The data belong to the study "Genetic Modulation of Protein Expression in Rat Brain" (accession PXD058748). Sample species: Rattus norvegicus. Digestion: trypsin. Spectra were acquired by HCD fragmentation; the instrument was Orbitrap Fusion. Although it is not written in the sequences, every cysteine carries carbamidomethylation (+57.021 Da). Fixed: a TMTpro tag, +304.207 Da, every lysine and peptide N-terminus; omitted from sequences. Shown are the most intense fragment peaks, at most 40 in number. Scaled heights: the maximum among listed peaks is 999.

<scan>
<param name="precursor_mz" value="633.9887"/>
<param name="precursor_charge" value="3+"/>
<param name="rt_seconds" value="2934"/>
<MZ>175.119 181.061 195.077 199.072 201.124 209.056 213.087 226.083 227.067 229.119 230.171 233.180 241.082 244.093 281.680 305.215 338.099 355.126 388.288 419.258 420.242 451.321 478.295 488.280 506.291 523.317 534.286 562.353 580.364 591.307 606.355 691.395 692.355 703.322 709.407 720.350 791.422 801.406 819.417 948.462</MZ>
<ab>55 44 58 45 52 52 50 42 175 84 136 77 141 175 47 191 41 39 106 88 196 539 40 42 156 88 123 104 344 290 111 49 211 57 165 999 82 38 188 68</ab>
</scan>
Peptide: DNGEVEDQEEK
Confidence: 0.99
Modified residues: only the fixed ones
Share of listed intensity explained: 74%
Bonds covered: 9 of 10
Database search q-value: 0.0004
Species: Rattus norvegicus
Residues the ladder does not order: D7-Q8
Peak labels: 451.321 -> y1 | 580.364 -> y2 | 709.407 -> y3 | 420.242 -> b1 | 534.286 -> b2 | 591.307 -> b3 | 720.350 -> b4 | 819.417 -> b5 | 948.462 -> b6 | 562.353 -> y2-H2O | 281.680 -> y2-H2O^2 | 691.395 -> y3-H2O | 703.322 -> b4-NH3 | 801.406 -> b5-H2O | 506.291 -> a2 | 692.355 -> a4 | 791.422 -> a5 | 201.124 -> int EV-CO | 229.119 -> int EV | 244.093 -> int DQ | 305.215 -> whole tag